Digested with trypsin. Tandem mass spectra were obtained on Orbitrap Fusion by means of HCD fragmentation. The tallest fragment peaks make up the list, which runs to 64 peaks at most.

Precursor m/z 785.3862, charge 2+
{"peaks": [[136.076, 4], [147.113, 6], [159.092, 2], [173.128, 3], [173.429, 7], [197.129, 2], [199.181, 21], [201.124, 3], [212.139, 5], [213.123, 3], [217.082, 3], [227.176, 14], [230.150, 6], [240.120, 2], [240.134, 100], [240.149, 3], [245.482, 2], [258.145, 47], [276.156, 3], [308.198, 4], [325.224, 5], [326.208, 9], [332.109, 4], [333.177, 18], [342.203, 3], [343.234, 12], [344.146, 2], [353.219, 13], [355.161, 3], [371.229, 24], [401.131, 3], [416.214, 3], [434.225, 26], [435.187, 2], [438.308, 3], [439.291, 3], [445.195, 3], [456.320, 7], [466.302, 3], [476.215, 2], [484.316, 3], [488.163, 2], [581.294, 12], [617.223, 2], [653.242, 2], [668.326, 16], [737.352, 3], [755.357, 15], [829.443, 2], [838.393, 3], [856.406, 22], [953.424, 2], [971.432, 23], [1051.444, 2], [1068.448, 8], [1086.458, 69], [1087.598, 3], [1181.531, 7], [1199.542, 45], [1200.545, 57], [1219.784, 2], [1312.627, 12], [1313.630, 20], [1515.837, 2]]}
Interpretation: ASVLLDDTSSFTGEK
Match probability: 99%
PTMs: none
Elemental formula: C67H108N16O27
Theoretical neutral mass: 1568.7570 Da
Precursor mass error: +0.6 ppm
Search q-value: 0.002
Observed mass: 1568.758 Da
Residues whose order the peaks leave open: A1-V3
Marked peaks:
mz,ion
240.134,b(3)-H2O
1086.458,y(10)
1200.545,y(11) iso1
258.145,b(3)
1199.542,y(11)
434.225,y(4)
371.229,b(4)
971.432,y(9)
856.406,y(8)
199.181,int LL-CO
1313.630,y(12) iso1
333.177,y(3)
668.326,y(6)
755.357,y(7)
227.176,int LL
353.219,b(4)-H2O
1312.627,y(12)
343.234,a(4)
581.294,y(5)
1068.448,y(10)-H2O
1181.531,y(11)-H2O
456.320,a(5)
147.113,y(1)
230.150,a(3)
332.109,int DDT
838.393,y(8)-H2O
276.156,y(2)
466.302,b(5)-H2O
484.316,b(5)
416.214,y(4)-H2O
445.195,int LDDT
737.352,y(7)-H2O
342.203,int LLD
217.082,int DT
435.187,int FTGE
344.146,int LDD
953.424,y(9)-H2O